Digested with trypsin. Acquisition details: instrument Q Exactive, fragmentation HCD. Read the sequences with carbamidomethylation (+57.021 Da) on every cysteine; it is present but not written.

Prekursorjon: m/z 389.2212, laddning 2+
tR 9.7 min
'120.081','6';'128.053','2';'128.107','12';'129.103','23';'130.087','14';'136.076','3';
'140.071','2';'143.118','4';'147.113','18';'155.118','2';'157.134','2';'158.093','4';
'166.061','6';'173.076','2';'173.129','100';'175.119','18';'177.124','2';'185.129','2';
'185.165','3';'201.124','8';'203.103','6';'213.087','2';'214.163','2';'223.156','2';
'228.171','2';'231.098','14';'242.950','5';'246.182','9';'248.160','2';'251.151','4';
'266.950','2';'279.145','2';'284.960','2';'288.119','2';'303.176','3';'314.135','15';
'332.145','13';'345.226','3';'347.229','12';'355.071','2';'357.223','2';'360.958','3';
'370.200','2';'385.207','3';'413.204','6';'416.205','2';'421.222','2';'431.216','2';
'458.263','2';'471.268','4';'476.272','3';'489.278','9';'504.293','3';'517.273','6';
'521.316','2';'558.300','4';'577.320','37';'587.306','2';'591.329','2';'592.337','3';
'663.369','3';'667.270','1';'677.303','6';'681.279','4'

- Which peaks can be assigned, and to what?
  {"y1 +K": 147.113, "y2 +V": 246.182, "y3 +T": 347.229, "y4 +E": 476.272, "y5 +T": 577.320, "b2 +SI": 201.124, "b4 +TE": 431.216, "y1-H2O": 129.103, "y1-NH3": 130.087, "y2-H2O": 228.171, "y4-H2O": 458.263, "b4-H2O": 413.204, "a2": 173.129, "TE-CO internal": 203.103, "TE-H2O internal": 213.087, "TE internal": 231.098, "TET-H2O internal": 314.135, "TET internal": 332.145}

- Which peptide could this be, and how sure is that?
  SITETVK [secure, 98%]